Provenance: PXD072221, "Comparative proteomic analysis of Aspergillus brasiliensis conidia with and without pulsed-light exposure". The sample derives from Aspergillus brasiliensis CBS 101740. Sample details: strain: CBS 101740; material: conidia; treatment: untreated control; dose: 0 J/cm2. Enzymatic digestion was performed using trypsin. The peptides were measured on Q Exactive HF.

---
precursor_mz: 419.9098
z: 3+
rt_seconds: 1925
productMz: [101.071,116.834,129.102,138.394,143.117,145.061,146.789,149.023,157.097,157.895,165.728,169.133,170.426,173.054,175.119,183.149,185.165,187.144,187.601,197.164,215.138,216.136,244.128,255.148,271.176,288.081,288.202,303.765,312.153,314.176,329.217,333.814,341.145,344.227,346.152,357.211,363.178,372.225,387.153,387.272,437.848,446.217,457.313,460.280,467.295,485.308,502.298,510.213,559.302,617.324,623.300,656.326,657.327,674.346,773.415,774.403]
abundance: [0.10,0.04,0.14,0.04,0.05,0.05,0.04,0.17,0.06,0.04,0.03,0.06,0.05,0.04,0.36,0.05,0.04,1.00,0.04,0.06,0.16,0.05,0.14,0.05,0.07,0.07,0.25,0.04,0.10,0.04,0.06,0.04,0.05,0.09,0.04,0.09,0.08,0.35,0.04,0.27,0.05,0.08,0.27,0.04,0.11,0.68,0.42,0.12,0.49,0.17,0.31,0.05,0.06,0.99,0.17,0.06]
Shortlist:
- KSGVIVGDDVLR (prob. 0.99)
Molecular formula: C54H96N16O18
Error: -1.0 ppm
Matched intensity: 57%
Backbone bonds with an ion: 9 of 11
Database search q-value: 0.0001
Protein: Fructose-bisphosphate aldolase (ASPBRDRAFT_115671, A0A1L9UX01)
Order not fixed by the main ion series: K1-S2, G3-V4
Ion assignments: 129.102: int(GV-CO); 145.061: int(SG); 157.097: int(GV); 173.054: int(GD); 175.119: y1; 216.136: b2; 244.128: int(SGV); 255.148: b3-H2O; 271.176: y2-NH3; 288.081: int(GDD); 288.202: y2; 344.227: a4; 357.211: int(SGVI); 372.225: b4; 387.153: int(VGDD); 387.272: y3; 457.313: a5; 467.295: b5-H2O; 485.308: b5; 502.298: y4; 617.324: y5; 674.346: y6; 773.415: y7